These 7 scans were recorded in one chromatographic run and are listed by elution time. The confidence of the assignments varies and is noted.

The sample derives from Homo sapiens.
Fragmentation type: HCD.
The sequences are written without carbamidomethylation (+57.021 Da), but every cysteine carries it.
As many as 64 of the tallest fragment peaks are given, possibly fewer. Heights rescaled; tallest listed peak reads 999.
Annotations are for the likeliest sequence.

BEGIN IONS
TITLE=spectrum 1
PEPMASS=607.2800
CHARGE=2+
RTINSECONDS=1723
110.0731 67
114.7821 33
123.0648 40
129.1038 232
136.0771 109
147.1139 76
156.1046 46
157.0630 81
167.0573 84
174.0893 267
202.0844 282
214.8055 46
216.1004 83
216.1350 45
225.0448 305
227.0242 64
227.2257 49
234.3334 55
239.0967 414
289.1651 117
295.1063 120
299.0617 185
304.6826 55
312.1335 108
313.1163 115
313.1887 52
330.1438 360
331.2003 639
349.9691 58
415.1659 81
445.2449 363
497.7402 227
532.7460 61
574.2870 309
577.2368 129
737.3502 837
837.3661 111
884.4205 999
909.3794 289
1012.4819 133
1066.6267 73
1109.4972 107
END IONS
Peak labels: y1+ = 147.1139; y3+ = 331.2003; y4+ = 445.2449; y5+ = 574.2870; y6+ = 737.3502; y7+ = 884.4205; y8+ = 1012.4819; b2+ = 202.0844; b3+ = 330.1438; y1-H2O+ = 129.1038; y2-H2O+ = 216.1350; y3-H2O+ = 313.1887; y8-H2O++ = 497.7402; b3-H2O+ = 312.1335; b3-NH3+ = 313.1163; a2+ = 174.0893; int SQ = 216.1004; immonium Y = 136.0771
Proposed peptide: NSQFYENPSK
ID confidence: 99%

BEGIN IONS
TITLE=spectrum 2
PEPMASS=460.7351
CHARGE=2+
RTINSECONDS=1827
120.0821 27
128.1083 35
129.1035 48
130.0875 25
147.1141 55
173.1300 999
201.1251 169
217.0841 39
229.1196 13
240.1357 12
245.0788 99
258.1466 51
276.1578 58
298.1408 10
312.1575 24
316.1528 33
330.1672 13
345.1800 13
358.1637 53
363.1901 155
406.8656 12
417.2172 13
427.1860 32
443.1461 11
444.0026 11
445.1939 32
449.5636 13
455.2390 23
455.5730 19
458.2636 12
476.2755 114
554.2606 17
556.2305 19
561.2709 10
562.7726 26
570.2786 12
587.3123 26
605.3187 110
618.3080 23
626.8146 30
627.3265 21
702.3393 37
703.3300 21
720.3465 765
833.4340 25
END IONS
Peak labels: y1+ = 147.1141; y2+ = 276.1578; y3+ = 363.1901; y4+ = 476.2755; y5+ = 605.3187; y6+ = 720.3465; y7+ = 833.4340; y7++ = 417.2172; b2+ = 201.1251; b3+ = 316.1528; b4+ = 445.1939; y1-H2O+ = 129.1035; y1-NH3+ = 130.0875; y2-H2O+ = 258.1466; y3-H2O+ = 345.1800; y4-H2O+ = 458.2636; y5-H2O+ = 587.3123; y6-H2O+ = 702.3393; b3-H2O+ = 298.1408; b4-H2O+ = 427.1860; a2+ = 173.1300; int SE = 217.0841; int LD = 229.1196; int DE = 245.0788; int ELS-H2O = 312.1575; int ELS = 330.1672; int LDE = 358.1637
Proposed peptide: SLDELSEK
ID confidence: 99%

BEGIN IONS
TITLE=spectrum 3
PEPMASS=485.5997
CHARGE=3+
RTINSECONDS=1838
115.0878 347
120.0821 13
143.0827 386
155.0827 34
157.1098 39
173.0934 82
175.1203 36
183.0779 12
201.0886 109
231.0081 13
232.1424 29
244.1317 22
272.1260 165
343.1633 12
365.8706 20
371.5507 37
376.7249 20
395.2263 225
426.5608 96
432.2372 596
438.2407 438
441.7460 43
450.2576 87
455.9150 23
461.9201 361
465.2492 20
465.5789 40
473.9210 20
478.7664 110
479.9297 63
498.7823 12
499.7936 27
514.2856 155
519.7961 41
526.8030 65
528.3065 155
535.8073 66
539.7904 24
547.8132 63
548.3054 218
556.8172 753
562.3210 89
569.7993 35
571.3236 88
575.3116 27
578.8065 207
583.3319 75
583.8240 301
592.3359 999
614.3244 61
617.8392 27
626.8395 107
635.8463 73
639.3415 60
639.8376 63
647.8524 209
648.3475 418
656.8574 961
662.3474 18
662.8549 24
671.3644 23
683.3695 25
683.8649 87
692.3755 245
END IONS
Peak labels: y1+ = 175.1203; y2+ = 232.1424; y6++ = 376.7249; y7++ = 450.2576; y8++ = 499.7936; y9++ = 528.3065; y10++ = 556.8172; y11++ = 592.3359; y11+++ = 395.2263; y12++ = 656.8574; y12+++ = 438.2407; y13++ = 692.3755; y13+++ = 461.9201; b2+ = 143.0827; b3+ = 272.1260; b4+ = 343.1633; y1-H2O+ = 157.1098; y7-NH3++ = 441.7460; y9-NH3++ = 519.7961; y10-NH3++ = 548.3054; y11-NH3++ = 583.8240; y12-H2O++ = 647.8524; y12-NH3++ = 648.3475; y13-H2O++ = 683.3695; y13-NH3++ = 683.8649; a2+ = 115.0878; a3+ = 244.1317; int AE-CO = 173.0934; int AE-H2O = 183.0779; int AE = 201.0886; immonium F = 120.0821
Proposed peptide: AAEAGGVFHRARGR
ID confidence: 99%

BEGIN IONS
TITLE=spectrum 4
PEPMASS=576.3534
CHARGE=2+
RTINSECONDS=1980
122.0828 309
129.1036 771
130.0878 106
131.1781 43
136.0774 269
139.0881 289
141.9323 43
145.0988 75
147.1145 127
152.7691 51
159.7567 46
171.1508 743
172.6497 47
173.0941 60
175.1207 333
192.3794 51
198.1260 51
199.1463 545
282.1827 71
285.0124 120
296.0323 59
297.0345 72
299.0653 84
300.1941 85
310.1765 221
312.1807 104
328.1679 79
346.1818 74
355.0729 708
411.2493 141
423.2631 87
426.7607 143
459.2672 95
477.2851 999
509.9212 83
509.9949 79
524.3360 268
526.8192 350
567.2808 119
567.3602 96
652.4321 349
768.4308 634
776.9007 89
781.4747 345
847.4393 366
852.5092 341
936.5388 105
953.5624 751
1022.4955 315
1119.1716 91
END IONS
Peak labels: y1+ = 175.1207; y2+ = 312.1807; y3+ = 411.2493; y4+ = 524.3360; y5+ = 652.4321; y6+ = 781.4747; y7+ = 852.5092; y7++ = 426.7607; y8+ = 953.5624; y8++ = 477.2851; y9++ = 526.8192; b2+ = 199.1463; b3+ = 300.1941; y8-NH3+ = 936.5388; b3-H2O+ = 282.1827; a2+ = 171.1508; int TA-CO = 145.0988; int TA = 173.0941
Proposed peptide: VVTAEKIVHR
ID confidence: 99%

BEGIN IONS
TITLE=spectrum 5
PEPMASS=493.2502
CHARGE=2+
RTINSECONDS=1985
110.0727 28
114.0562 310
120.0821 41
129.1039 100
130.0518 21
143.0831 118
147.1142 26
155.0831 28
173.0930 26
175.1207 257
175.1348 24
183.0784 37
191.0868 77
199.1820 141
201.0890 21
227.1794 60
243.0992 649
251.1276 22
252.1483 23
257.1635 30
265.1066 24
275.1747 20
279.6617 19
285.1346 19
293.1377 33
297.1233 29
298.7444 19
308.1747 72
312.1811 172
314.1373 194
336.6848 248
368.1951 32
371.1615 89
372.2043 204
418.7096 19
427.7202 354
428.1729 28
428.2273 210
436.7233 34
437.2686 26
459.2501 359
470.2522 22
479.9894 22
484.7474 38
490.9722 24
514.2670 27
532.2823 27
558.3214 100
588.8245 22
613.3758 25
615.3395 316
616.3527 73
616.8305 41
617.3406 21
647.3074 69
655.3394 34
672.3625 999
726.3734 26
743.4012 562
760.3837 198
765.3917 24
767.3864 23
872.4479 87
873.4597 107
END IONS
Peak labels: y1+ = 175.1207; y2+ = 312.1811; y3+ = 459.2501; y4+ = 558.3214; y4++ = 279.6617; y5+ = 615.3395; y5++ = 308.1747; y6+ = 672.3625; y6++ = 336.6848; y7+ = 743.4012; y7++ = 372.2043; y8+ = 872.4479; y8++ = 436.7233; b1+ = 114.0562; b2+ = 243.0992; b3+ = 314.1373; b4+ = 371.1615; y6-NH3+ = 655.3394; y7-NH3+ = 726.3734; y8-H2O++ = 427.7202; int EA-CO = 173.0930; int EA-H2O = 183.0784; int EA = 201.0890; int FH = 285.1346; immonium H = 110.0727; immonium F = 120.0821
Proposed peptide: [Acetyl]-AEAGGVFHR
ID confidence: 99%

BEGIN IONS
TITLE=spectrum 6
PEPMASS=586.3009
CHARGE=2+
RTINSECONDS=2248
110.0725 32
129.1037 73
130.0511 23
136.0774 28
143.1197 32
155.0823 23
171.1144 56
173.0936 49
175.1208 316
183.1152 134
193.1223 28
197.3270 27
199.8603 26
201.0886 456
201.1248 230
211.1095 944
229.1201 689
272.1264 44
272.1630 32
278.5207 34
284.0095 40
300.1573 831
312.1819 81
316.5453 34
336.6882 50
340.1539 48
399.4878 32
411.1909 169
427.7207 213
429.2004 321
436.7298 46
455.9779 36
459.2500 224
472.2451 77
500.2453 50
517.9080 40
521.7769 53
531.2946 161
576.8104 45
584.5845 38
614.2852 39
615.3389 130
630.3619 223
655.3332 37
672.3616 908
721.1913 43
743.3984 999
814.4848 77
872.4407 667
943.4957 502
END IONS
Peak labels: y1+ = 175.1208
Proposed peptide: [Carbamyl]-QGAEAGRQRR
ID confidence: 40%

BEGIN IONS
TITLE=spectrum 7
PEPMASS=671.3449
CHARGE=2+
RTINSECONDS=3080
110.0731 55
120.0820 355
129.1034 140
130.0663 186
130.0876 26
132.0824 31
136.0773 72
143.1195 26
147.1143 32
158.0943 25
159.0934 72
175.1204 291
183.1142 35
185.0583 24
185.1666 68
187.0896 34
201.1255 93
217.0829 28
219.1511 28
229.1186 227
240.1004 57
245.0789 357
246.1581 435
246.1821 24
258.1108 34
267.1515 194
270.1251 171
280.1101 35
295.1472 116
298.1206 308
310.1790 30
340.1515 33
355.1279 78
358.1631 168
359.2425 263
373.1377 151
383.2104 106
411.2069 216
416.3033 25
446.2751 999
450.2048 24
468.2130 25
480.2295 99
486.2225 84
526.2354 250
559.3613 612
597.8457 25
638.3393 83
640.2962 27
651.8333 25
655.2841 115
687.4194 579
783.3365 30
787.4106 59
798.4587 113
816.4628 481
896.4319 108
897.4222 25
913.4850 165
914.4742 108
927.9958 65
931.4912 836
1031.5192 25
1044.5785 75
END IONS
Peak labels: y1+ = 175.1204; y2+ = 246.1581; y3+ = 359.2425; y4+ = 446.2751; y5+ = 559.3613; y6+ = 687.4194; y7+ = 816.4628; y8+ = 931.4912; y9+ = 1044.5785; b2+ = 298.1206; b3+ = 411.2069; b4+ = 526.2354; b5+ = 655.2841; b6+ = 783.3365; b7+ = 896.4319; y1-NH3+ = 158.0943; y7-H2O+ = 798.4587; y8-H2O+ = 913.4850; y8-NH3+ = 914.4742; b2-H2O+ = 280.1101; a2+ = 270.1251; a3+ = 383.2104; int LS-H2O = 183.1142; int LS = 201.1255; int DE-CO = 217.0829; int LD = 229.1186; int EQ-H2O = 240.1004; int DE = 245.0789; int EQ = 258.1108; int LDE-H2O = 340.1515; int DEQ-H2O = 355.1279; int LDE = 358.1631; int DEQ = 373.1377; int LDEQ = 486.2225; immonium W = 159.0934
Proposed peptide: [Gln->pyro-Glu]-QWLDEQLSIAR
ID confidence: 90%